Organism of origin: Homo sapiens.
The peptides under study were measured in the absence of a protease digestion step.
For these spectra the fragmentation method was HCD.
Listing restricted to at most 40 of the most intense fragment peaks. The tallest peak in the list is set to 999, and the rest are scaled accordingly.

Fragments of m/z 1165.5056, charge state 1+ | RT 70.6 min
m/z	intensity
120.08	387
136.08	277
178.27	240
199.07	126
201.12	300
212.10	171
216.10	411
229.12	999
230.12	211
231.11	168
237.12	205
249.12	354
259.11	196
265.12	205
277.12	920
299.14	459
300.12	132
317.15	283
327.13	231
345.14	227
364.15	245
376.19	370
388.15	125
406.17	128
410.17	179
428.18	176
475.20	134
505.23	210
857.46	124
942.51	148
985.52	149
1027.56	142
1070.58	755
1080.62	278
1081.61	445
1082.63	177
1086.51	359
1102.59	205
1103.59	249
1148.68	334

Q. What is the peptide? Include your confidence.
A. VEFESQTYY (confident, 99%)

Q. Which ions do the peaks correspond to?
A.
b2	229.12
internal-SQT-H2O	299.14
imm. F	120.08
b3	376.19
a2	201.12
internal-SQT	317.15
imm. Y	136.08
internal-FES	364.15
y2-H2O	327.13
y2	345.14
b4	505.23
y3-H2O	428.18

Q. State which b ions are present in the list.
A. b2, b3 and b4.

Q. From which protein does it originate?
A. E3 ubiquitin-protein ligase UBR3 (UBR3, Q6ZT12), residues 561 to 569.

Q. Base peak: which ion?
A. Identity of m/z 229.12: b2 - the first 2 residues (VE), charge 1+.